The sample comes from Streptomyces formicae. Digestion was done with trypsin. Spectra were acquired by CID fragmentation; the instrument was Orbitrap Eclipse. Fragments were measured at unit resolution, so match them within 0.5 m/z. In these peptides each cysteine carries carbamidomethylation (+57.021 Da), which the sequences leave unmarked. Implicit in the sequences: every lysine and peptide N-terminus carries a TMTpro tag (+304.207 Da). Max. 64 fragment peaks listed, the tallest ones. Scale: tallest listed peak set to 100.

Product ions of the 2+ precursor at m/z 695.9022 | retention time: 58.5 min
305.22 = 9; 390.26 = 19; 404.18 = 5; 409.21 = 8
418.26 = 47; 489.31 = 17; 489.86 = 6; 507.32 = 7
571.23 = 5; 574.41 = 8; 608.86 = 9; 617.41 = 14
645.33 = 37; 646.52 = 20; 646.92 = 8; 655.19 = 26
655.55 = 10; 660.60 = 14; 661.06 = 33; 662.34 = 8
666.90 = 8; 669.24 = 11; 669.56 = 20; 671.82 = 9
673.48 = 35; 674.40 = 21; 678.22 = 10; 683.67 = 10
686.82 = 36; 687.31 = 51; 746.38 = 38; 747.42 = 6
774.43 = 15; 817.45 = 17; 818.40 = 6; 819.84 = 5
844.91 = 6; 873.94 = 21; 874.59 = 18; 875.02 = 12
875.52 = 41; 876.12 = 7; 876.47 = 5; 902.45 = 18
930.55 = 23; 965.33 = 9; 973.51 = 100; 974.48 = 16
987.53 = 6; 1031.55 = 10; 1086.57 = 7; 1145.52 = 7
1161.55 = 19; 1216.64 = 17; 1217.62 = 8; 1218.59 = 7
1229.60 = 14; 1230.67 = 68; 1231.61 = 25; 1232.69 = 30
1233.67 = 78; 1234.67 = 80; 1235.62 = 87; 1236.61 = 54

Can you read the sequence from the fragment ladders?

The 2+ precursor at m/z 695.9022 corresponds to a neutral mass of 1389.790 Da.

y ions, from the C-terminus, starting at water plus a proton (19.018):
y? 574.41: +555.39 = unidentified residues
y? 645.33: +70.92 = A
y? 774.43: +129.10 = E
y? 902.45: +128.02 = Q
y? 973.51: +71.06 = A
MH+ - last y ion: 417.29 = L/I with the terminal +304.21

b ions in order from the N-terminus, measured from a proton (1.007):
b1 418.26: +417.25 = L/I with the terminal +304.21
b2 489.31: +71.05 = A
b3 617.41: +128.10 = Q
b4 746.38: +128.97 = E
b5 817.45: +71.07 = A
b6 930.55: +113.10 = L/I
b7 1031.55: +101.00 = T
b8 1145.52: +113.97 = N
b9 1216.64: +71.12 = A
How far from the last b ion to MH+ minus water? 156.15 = R

The sequence assigned to this spectrum is IAQEALTNAR, and its computed mass is 1389.790 Da. Telling L from I takes more than these masses.

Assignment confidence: 99%
Fragment assignments: 574.41 [y_5], 645.33 [y_6], 774.43 [y_7], 902.45 [y_8], 973.51 [y_9], 418.26 [b_1], 489.31 [b_2], 617.41 [b_3], 746.38 [b_4], 817.45 [b_5], 930.55 [b_6], 1031.55 [b_7], 1145.52 [b_8], 1216.64 [b_9], 390.26 [a_1], 687.31 [precursor-H2O²⁺], 646.52 [y_6 isotope], 747.42 [b_4 isotope], 818.40 [b_5 isotope], 974.48 [y_9 isotope], 1217.62 [b_9 isotope]